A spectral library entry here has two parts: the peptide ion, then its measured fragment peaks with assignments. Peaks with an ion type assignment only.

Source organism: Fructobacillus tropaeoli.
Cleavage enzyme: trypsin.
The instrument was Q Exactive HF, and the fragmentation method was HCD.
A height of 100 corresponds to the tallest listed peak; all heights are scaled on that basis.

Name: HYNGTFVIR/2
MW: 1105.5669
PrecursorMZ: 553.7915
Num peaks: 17
72.081 9 imm V
74.061 5 imm T
86.097 40 imm L/I
87.056 1 imm N
110.072 100 imm H
120.081 1 imm F
136.076 20 imm Y
175.119 11 y1
271.177 1 y2-NH3
273.135 31 a2
288.204 1 y2
301.129 23 b2
387.270 1 y3
397.161 7 b3-H2O
692.410 5 y6
806.451 9 y7
969.512 2 y8
Confidence: secure, 99%

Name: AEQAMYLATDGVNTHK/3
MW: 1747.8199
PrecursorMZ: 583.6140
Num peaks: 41
72.081 68 imm V
74.061 22 y1²⁺
84.045 35 imm E-H2O
84.081 16 imm K-NH3
86.097 100 imm L/I
101.071 64 imm Q
102.055 39 imm E
104.053 19 imm M
110.072 18 imm H
129.103 17 y1-H2O
130.086 7 y1-NH3
136.076 71 imm Y
147.113 14 y1
157.133 10 int LA-CO
172.107 9 int QA-CO
173.092 87 a2
175.090 7 int AM-CO
185.129 7 int LA
200.103 16 int QA
201.087 44 b2
203.084 11 int AM
240.098 25 int EQ-H2O
249.160 19 int YL-CO
258.108 6 int EQ
266.161 5 y2-H2O
267.116 16 int MY-CO
277.155 10 int YL
284.171 12 y2
295.110 11 int MY
311.135 9 b3-H2O
329.145 16 b3
331.144 12 int QAM
366.145 14 int AMY
385.219 8 y3
400.181 9 b4
408.196 6 int MYL
436.216 4 y8²⁺
482.230 6 y4-NH3
499.262 11 y4
655.352 15 y6
770.381 4 y7
Confidence: secure, 99%